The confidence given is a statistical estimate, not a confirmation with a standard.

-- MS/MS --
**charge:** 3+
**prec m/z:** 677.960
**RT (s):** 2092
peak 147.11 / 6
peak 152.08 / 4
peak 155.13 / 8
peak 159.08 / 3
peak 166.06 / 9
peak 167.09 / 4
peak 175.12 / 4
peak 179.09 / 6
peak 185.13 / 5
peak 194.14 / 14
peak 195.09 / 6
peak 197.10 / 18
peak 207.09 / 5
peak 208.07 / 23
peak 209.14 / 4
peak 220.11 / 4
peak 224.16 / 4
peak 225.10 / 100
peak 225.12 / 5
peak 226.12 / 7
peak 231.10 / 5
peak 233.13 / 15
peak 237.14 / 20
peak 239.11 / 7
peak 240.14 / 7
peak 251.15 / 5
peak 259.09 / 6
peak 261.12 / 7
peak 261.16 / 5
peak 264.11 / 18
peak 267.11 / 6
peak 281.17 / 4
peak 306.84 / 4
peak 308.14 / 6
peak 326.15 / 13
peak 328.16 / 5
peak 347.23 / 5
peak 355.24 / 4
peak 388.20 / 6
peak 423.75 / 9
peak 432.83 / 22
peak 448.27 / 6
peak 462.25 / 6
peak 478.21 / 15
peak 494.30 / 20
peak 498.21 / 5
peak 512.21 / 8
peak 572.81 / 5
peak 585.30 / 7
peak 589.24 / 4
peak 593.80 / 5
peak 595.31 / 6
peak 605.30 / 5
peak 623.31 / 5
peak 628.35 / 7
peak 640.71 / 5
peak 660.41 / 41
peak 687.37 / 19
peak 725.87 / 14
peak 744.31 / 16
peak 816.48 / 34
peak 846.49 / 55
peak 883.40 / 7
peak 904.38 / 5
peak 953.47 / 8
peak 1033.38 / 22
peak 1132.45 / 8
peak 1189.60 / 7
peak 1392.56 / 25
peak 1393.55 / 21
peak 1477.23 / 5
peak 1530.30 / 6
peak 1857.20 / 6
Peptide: SHTGEKPYVC[Carbamidomethyl]EHEGC[Carbamidomethyl]NK
Match confidence: near certain
PTMs: carbamidomethylation on C10 and carbamidomethylation on C15
Elemental formula: C83H126N26O30S2
Calculated monoisotopic mass: 2030.8575 Da
Matched intensity: 31%
Bond coverage: 10 of 16
Precursor neutral mass: 2030.858 Da
Ions assigned: 147.11 = y1+, 261.16 = y2+, 478.21 = y4+, 744.31 = y6+, 1033.38 = y8+, 1132.45 = y9+, 1392.56 = y11+, 904.38 = y15++, 225.10 = b2+, 326.15 = b3+, 512.21 = b5+, 589.24 = y5-H2O+, 207.09 = b2-H2O+, 308.14 = b3-H2O+, 197.10 = a2+

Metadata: Species: Homo sapiens. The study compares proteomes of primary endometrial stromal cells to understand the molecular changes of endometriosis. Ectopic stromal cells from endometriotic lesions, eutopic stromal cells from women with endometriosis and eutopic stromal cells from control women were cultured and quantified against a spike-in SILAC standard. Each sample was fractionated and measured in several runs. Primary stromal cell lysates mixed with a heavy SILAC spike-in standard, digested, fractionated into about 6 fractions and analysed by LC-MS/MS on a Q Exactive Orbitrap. The sample was digested using trypsin. MS/MS fragmentation: HCD.